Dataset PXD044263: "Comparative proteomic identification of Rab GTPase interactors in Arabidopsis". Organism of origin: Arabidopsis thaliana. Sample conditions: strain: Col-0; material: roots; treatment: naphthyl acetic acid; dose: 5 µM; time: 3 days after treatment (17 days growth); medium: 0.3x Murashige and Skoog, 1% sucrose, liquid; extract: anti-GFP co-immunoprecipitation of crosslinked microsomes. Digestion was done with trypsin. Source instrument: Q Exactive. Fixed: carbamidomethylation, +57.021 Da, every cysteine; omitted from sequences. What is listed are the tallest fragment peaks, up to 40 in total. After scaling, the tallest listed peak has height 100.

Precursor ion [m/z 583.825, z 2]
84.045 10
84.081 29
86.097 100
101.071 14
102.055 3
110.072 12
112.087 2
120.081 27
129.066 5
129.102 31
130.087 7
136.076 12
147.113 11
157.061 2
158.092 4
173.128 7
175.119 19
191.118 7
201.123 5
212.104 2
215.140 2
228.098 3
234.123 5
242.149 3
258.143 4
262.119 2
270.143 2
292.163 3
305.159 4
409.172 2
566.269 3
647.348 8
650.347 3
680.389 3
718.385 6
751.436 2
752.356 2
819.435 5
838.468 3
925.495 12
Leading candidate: GAISSAYKIEK
Posterior probability: 0.99
Could also be: none found
Theoretical neutral mass: 1165.6343 Da
Backbone bonds with an ion: 6 of 10
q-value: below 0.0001
Protein match: Alanine-tRNA ligase (At2g45060, Q94AZ5)
Neutral mass: 1165.635 Da
Ion assignments: 147.113 [y1]; 680.389 [y5]; 751.436 [y6]; 838.468 [y7]; 925.495 [y8]; 129.066 [b2]; 242.149 [b3]; 129.102 [y1-H2O]; 130.087 [y1-NH3]; 258.143 [y2-H2O]; 101.071 [a2]; 173.128 [int(IS-CO)]; 201.123 [int(IS)]; 292.163 [int(YK)]; 409.172 [int(SSAY)]; 84.045 [E-H2O immonium]; 84.081 [K-NH3 immonium]; 86.097 [L/I immonium]; 102.055 [E immonium]; 136.076 [Y immonium]